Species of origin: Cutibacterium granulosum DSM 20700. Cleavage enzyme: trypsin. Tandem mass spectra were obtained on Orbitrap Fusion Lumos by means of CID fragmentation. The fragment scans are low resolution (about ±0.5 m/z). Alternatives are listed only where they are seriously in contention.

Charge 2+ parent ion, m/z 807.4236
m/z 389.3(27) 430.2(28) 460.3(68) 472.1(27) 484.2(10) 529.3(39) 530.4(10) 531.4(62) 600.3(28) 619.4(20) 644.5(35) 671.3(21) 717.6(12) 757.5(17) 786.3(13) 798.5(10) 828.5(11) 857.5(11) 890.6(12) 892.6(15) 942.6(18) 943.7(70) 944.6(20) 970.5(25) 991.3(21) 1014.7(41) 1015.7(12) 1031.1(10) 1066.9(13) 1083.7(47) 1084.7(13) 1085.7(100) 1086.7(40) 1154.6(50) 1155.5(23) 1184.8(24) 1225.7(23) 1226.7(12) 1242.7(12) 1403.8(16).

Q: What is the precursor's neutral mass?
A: Mass (neutral) 1612.833 Da, computed as (m/z − 1.00728) × 2.

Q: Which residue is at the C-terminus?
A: K, lysine.

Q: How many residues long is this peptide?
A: Residue count: 16.

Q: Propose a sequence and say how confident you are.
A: DDQAVAADALLAAIEK (near certain, 99%)

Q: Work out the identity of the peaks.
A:
1085.7	y11
943.7	y9
460.3	y4
531.4	y5
1154.6	b12
1083.7	b11
1014.7	y10
1086.7	y11+i
529.3	b5
644.5	y6
430.2	b4
600.3	b6
389.3	y3
970.5	b10
1184.8	y12
1155.5	b12+i
1225.7	b13
671.3	b7
944.6	y9+i
619.4	y13-H2O^2
757.5	y7
1084.7	b11+i
786.3	b8
1015.7	y10+i
1226.7	b13+i
857.5	b9
828.5	y8
798.5	prec-H2O^2
530.4	b5+i

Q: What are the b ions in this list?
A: b4, b5, b6, b7, b8, b9, b10, b11, b12 and b13.

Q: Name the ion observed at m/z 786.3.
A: m/z 786.3 is assigned as b8, that is, the first 8 residues (DDQAVAAD), charge 1+.

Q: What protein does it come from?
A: Methylmalonyl-CoA mutase small subunit (H641_07692, U1GBT3), residues 168 to 183 (other genes whose proteins hold it: 1).